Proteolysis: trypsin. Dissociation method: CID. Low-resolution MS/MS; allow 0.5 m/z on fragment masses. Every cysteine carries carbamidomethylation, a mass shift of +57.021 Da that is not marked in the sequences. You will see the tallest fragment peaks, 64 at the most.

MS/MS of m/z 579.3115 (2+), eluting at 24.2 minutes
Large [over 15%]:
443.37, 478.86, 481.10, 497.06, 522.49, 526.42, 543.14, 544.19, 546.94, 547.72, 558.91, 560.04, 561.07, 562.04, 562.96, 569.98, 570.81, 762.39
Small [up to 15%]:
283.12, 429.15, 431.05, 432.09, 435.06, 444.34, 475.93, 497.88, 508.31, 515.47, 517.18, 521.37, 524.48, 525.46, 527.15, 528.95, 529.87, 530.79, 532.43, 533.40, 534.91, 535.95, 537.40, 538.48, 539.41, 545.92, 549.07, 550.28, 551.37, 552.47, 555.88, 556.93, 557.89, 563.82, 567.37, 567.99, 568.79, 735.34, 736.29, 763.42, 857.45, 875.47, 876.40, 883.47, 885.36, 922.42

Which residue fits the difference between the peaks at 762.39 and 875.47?
The gap comes to 113.08. The residue that fits is leucine or isoleucine (L/I), residue mass 113.08.

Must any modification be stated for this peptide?
Nope.

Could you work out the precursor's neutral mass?
It comes to 1156.608 Da, via (m/z − 1.00728) × 2.

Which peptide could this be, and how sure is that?
NPALTTTNPTK [98%]

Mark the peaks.
283.12 -> b3, 429.15 -> y8-H2O²⁺, 497.06 -> b5, 497.88 -> b5 iso1, 522.49 -> y10²⁺, 543.14 -> y5-NH3, 560.04 -> y5, 569.98 -> precursor-H2O²⁺, 762.39 -> y7, 763.42 -> y7 iso1, 875.47 -> y8, 876.40 -> y8 iso1

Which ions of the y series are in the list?
y5, y7, y8 and y10.

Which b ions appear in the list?
b3 and b5.

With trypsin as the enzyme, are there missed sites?
Missed sites: 0.

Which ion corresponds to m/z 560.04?
Ion: y5. m/z: 560.04. Corresponds to the last 5 residues (TNPTK), charge 1+.